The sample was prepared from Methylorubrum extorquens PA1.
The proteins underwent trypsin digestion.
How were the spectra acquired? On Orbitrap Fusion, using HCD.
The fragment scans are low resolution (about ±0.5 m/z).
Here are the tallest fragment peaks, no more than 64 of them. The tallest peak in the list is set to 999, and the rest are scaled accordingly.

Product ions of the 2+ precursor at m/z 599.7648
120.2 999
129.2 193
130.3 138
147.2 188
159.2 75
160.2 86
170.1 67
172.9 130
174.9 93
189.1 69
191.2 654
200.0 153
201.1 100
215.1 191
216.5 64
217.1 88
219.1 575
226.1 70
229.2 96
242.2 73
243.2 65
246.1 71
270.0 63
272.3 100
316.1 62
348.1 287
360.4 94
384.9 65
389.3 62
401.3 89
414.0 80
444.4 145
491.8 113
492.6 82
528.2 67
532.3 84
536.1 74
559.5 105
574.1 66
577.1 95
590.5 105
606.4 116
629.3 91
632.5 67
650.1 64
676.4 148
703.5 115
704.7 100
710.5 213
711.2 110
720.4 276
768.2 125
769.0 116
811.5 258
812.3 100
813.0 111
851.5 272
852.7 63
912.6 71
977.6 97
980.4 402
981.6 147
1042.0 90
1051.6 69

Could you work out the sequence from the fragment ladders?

Neutral precursor mass: 1197.515 Da, from m/z 599.7648 at charge 2+.

The y-ion series, read from the C-terminus, with a start of 19.018 (water plus a proton):
y1 147.2: +128.2 = K/Q
y3 389.3: +242.1 = a gap that could be E + L/I, or K/Q + N
y5 606.4: +217.1 = a gap that could be C(+57.02) + G
y6 720.4: +114.0 = N
y7 851.5: +131.1 = M
y8 980.4: +128.9 = E
y9 1051.6: +71.2 = A
Delta mass, final y ion to intact peptide (MH+): 146.9 = F

b series, read from the N-terminus, starting from a proton (1.007):
b2 219.1: +218.1 = a gap that could be A + F, or A + M(+15.99), or M + S
b3 348.1: +129.0 = E
b? 650.1: +302.0 = an unread stretch

Across the two ladders, b 650.1 to the complement of y 606.4: 57.0 = G
Across the two ladders, b 650.1 to the complement of y 389.3: 160.1 = C(+57.02)

So far the sequence reads FAEMNGC[+57.0215]{242.1}(K/Q), with masses in place of the unread parts.

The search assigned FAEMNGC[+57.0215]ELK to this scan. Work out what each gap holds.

242.1 = EL (calculated 242.127)
Calculated mass 1197.516 Da; observed 1197.515 Da.

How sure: very strong
Interpreted peaks:
| m/z | ion |
|---|---|
| 147.2 | y(1) |
| 389.3 | y(3) |
| 606.4 | y(5) |
| 720.4 | y(6) |
| 851.5 | y(7) |
| 980.4 | y(8) |
| 1051.6 | y(9) |
| 219.1 | b(2) |
| 348.1 | b(3) |
| 650.1 | b(6) |
| 129.2 | y(1)-H2O |
| 242.2 | y(2)-H2O |
| 532.3 | y(4)-NH3 |
| 191.2 | a(2) |
| 852.7 | y(7) isotope |
| 981.6 | y(8) isotope |